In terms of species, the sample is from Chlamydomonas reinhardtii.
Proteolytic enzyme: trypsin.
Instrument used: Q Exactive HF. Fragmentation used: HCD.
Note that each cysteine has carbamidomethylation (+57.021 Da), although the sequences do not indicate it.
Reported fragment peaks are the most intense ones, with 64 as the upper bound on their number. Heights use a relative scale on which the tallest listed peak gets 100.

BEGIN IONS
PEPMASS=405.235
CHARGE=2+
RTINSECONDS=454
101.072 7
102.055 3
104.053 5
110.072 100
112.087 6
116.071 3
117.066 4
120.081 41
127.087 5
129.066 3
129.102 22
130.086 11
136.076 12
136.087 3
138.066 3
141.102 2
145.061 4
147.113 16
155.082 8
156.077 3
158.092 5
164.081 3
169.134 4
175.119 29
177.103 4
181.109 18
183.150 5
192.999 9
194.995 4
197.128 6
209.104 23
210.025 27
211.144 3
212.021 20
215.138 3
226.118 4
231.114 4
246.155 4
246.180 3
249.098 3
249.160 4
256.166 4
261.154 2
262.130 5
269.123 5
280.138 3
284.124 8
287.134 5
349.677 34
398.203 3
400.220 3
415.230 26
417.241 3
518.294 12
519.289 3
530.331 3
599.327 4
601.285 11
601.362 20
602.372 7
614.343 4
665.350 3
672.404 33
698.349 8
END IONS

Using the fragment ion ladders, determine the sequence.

The precursor ion (m/z 405.235, charge 2+) has a neutral mass of 808.455 Da.

Starting from water plus a proton (19.018), the y series reads from the C-terminus:
y1 175.119: +156.101 = R
y3 417.241: +242.122 = tentatively E + L/I, or K + N, order unknown
y4 530.331: +113.090 = L/I
y5 601.362: +71.031 = A
y6 672.404: +71.042 = A
Remaining mass between the last y ion and MH+: 137.06 = H

b series | from N-terminus | start H+ (1.007):
b2 209.104: +208.097 = tentatively A + H, order unknown
b3 280.138: +71.034 = A

Together the steps give HAAL<242.122>R, with each open stretch written as its mass. I and L are not distinguished.

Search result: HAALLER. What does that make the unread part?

242.122: LE, 242.127 by calculation
The whole peptide comes to 808.456 Da, against 808.455 measured.

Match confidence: 98%
Matched peaks: y1 = 175.119, y3 = 417.241, y4 = 530.331, y5 = 601.362, y6 = 672.404, b2 = 209.104, b3 = 280.138, y1-17 = 158.092, y2-17 = 287.134, y3-17 = 400.220, b3-18 = 262.130, a2 = 181.109, int. AAL = 256.166, immonium E = 102.055, immonium H = 110.072, immonium R-17 = 112.087